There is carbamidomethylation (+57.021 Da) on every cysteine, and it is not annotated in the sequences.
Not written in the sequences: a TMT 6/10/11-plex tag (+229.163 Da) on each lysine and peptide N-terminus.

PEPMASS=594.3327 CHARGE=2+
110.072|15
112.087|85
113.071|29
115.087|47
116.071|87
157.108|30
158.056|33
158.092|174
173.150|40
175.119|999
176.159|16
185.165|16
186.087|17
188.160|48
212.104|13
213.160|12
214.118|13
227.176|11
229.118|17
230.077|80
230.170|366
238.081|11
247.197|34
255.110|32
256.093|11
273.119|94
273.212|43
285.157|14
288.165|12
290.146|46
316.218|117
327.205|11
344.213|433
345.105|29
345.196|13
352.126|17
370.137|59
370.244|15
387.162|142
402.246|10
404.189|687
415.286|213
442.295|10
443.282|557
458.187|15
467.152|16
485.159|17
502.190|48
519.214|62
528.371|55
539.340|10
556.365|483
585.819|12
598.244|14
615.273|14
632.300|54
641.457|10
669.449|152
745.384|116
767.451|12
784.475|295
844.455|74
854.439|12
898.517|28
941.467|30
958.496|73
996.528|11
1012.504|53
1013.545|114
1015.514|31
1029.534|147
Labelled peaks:
175.119,y(1)+ +R
290.146,y(2)+ +D
404.189,y(3)+ +N
519.214,y(4)+ +D
632.300,y(5)+ +L
745.384,y(6)+ +L
844.455,y(7)+ +V
344.213,b(1)+ +N
443.282,b(2)+ +V
556.365,b(3)+ +L
669.449,b(4)+ +L
784.475,b(5)+ +D
898.517,b(6)+ +N
1013.545,b(7)+ +D
157.108,y(1)-H2O+
158.092,y(1)-NH3+
273.119,y(2)-NH3+
387.162,y(3)-NH3+
502.190,y(4)-NH3+
615.273,y(5)-NH3+
539.340,b(3)-NH3+
767.451,b(5)-NH3+
996.528,b(7)-NH3+
316.218,a(1)+
415.286,a(2)+
528.371,a(3)+
641.457,a(4)+
585.819,prec-NH3++
185.165,internal VL-CO
213.160,internal VL
227.176,internal LL
229.118,internal LD
230.077,internal DN
345.105,internal DND
458.187,internal LDND
112.087,immonium R-NH3
230.170,intact tag
Top candidate: NVLLDNDR (firm)
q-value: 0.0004

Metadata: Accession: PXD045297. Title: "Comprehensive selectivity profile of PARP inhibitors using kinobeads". In terms of species, the sample is from Homo sapiens. Sample conditions: material: lysate mix of HEK293, K-562, HepG2 cells and placenta; method: kinobeads pull-down, TMT labelled. The peptides result from digestion with trypsin.